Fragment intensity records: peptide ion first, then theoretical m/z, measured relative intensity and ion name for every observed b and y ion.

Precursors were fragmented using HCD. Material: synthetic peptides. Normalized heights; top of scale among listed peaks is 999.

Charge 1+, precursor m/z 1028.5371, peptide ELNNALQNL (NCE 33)
(132.102,71) <y1>
(243.134,128) <b2>
(246.145,114) <y2>
(357.177,357) <b3>
(374.203,128) <y3>
(471.220,171) <b4>
(487.287,43) <y4>
(542.257,999) <b5>
(655.341,171) <b6>
(783.400,43) <b7>

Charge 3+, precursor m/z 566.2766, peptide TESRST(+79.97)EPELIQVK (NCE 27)
(147.113,400) <y1>
(231.098,370) <b2>
(244.166,80) <y4²⁺>
(246.181,100) <y2>
(300.708,60) <y5²⁺>
(374.240,120) <y3>
(413.755,999) <y7²⁺>
(487.324,320) <y4>
(600.408,470) <y5>
(729.451,160) <y6>
(733.866,949) <y12²⁺>
(775.859,70) <b13²⁺>
(798.387,120) <y13²⁺>
(826.503,380) <y7>
(871.319,280) <b7>

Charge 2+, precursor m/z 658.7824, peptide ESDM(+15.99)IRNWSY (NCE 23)
(182.081,679) <y1>
(217.082,70) <b2>
(269.113,999) <y2>
(332.109,40) <b3>
(455.193,110) <y3>
(479.144,100) <b4>
(524.729,200) <b8²⁺>
(568.245,589) <b9²⁺>
(569.235,60) <y4>
(592.228,80) <b5>
(594.261,50) <y9²⁺>
(725.337,500) <y5>
(748.329,110) <b6>
(838.421,170) <y6>
(862.372,150) <b7>
(985.456,70) <y7>
(1048.452,430) <b8>
(1100.483,170) <y8>
(1135.484,200) <b9>
(1187.515,20) <y9>

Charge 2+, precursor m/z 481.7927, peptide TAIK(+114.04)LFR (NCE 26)
(173.092,470) <b2>
(175.119,160) <y1>
(286.176,100) <b3>
(322.187,310) <y2>
(339.208,60) <y4²⁺>
(395.750,999) <y5²⁺>
(431.269,200) <y6²⁺>
(435.271,420) <y3>
(528.314,90) <b4>
(641.398,70) <b5>
(677.409,919) <y4>
(788.466,40) <b6>
(790.493,829) <y5>
(861.531,100) <y6>

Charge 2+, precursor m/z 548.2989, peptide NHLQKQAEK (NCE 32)
(147.113,420) <y1>
(252.109,999) <b2>
(276.155,130) <y2>
(311.177,20) <b5²⁺>
(347.193,190) <y3>
(365.193,340) <b3>
(410.725,30) <b7²⁺>
(475.251,210) <y4>
(491.277,500) <y8²⁺>
(493.252,130) <b4>
(603.346,180) <y5>
(621.347,50) <b5>
(731.405,420) <y6>
(749.405,50) <b6>
(820.442,90) <b7>
(844.489,699) <y7>
(949.485,140) <b8>

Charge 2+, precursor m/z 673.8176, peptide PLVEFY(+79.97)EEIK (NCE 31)
(147.113,270) <y1>
(211.144,999) <b2>
(260.197,80) <y2>
(310.213,130) <b3>
(439.255,90) <b4>
(908.380,340) <y6>
(1037.423,110) <y7>
(1087.438,80) <b8>
(1136.491,679) <y8>
(1249.575,220) <y9>

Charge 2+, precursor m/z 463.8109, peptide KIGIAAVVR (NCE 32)
(175.119,90) <y1>
(242.186,60) <b2>
(274.187,10) <y2>
(373.256,10) <y3>
(444.293,60) <y4>
(515.330,210) <y5>
(628.414,50) <y6>
(685.436,999) <y7>
(798.520,380) <y8>

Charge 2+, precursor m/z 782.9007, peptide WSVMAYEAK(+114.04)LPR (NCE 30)
(175.119,80) <y1>
(272.172,350) <y2>
(274.119,300) <b2>
(373.187,150) <b3>
(385.256,200) <y3>
(596.811,40) <y9²⁺>
(627.394,160) <y4>
(698.431,430) <y5>
(827.473,559) <y6>
(990.537,999) <y7>
(1061.574,949) <y8>
(1192.614,649) <y9>
(1291.683,190) <y10>
(1378.715,100) <y11>

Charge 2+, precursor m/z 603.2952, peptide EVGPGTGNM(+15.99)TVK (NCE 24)
(147.113,120) <y1>
(229.118,90) <b2>
(246.181,40) <y2>
(286.140,30) <b3>
(347.229,40) <y3>
(460.729,420) <y9²⁺>
(489.240,999) <y10²⁺>
(494.264,10) <y4>
(538.774,50) <y11²⁺>
(541.262,20) <b6>
(608.307,30) <y5>
(665.329,240) <y6>
(766.376,80) <y7>
(823.398,70) <y8>
(920.451,130) <y9>
(977.472,250) <y10>
(1059.478,30) <b11>

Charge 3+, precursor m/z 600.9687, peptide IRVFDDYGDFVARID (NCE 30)
(134.045,330) <y1>
(247.129,50) <y2>
(270.192,50) <b2>
(287.171,30) <y5²⁺>
(360.706,40) <y6²⁺>
(369.261,30) <b3>
(373.695,40) <b6²⁺>
(403.230,100) <y3>
(455.227,20) <b7²⁺>
(474.267,999) <y4>
(483.738,20) <b8²⁺>
(516.329,80) <b4>
(541.251,50) <b9²⁺>
(573.336,679) <y5>
(614.785,20) <b10²⁺>
(631.356,110) <b5>
(664.320,30) <b11²⁺>
(720.404,340) <y6>
(746.383,659) <b6>
(777.889,70) <b13²⁺>
(835.431,140) <y7>
(892.452,190) <y8>
(909.446,90) <b7>
(966.468,90) <b8>
(1081.495,420) <b9>
(1228.563,90) <b10>